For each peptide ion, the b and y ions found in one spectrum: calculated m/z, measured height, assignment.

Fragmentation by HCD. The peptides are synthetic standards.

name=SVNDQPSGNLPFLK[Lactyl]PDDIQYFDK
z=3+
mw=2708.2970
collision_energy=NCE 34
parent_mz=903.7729
mz,RelativeIntensity,assignment
147.113,13,y1
187.108,11,b2
262.140,10,y2
301.151,6,b3
409.208,11,y3
416.178,7,b4
544.236,5,b5
570.764,13,y9++
572.271,23,y4
670.822,5,y10++
700.330,10,y5
813.414,9,y6
899.385,6,b9
928.441,9,y7
1012.469,19,b10
1043.468,11,y8
1140.521,100,y9
1256.591,6,b12
1340.637,11,y10
1369.675,5,b13
1453.721,4,y11
1697.842,6,y13
$$$$

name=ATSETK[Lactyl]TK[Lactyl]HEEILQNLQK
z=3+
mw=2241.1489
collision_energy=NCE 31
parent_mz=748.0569
mz,RelativeIntensity,assignment
147.113,60,y1
173.092,86,b2
260.124,7,b3
275.171,39,y2
372.224,9,y6++
388.255,23,y3
389.167,11,b4
490.214,62,b5
502.298,35,y4
626.338,62,y10++
630.357,20,y5
690.330,7,b6
743.441,41,y6
750.365,8,b12++
776.920,33,y12++
856.525,14,y7
876.978,47,y13++
927.502,100,y14++
985.568,7,y8
991.494,3,b8
992.023,48,y15++
1035.539,88,y16++
1086.063,6,y17++
1114.610,36,y9
1128.553,19,b9
1251.669,3,y10
1451.785,2,y11
1552.833,4,y12
$$$$

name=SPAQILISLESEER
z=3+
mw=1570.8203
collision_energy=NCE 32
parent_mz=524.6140
mz,RelativeIntensity,assignment
175.119,40,y1
185.092,12,b2
217.106,22,y3++
256.129,3,b3
304.162,25,y2
384.188,36,b4
433.204,19,y3
497.272,45,b5
520.236,100,y4
610.356,42,b6
649.279,96,y5
723.440,3,b7
762.363,42,y6
810.472,8,b8
849.395,43,y7
962.479,8,y8
1052.599,1,b10
$$$$

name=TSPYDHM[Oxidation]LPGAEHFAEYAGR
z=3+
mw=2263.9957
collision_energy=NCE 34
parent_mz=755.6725
mz,RelativeIntensity,assignment
175.119,41,y1
189.087,13,b2
232.140,4,y2
303.178,9,y3
466.241,25,y4
475.728,39,y8++
595.283,24,y5
604.278,5,y11++
652.805,60,y12++
666.321,100,y6
701.289,4,b6
709.347,14,y13++
782.864,5,y14++
813.389,97,y7
848.324,4,b7
851.394,12,y15++
908.907,7,y16++
950.448,33,y8
961.408,8,b8
990.439,5,y17++
1038.965,9,y18++
1079.490,9,y9
1150.528,5,y10
1207.549,14,y11
1304.602,63,y12
1315.562,5,b12
1417.686,6,y13
$$$$

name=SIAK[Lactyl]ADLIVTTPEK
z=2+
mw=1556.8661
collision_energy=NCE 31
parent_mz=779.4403
mz,RelativeIntensity,assignment
147.113,30,y1
201.123,100,b2
272.160,86,b3
276.155,9,y2
373.208,99,y3
472.277,13,b4
474.256,33,y4
543.314,5,b5
575.304,36,y5
593.340,2,b11++
643.864,2,y11++
658.341,14,b6
674.372,37,y6
787.456,26,y7
900.540,18,y8
1015.567,39,y9
1086.604,85,y10
1286.720,15,y11
1357.757,16,y12
$$$$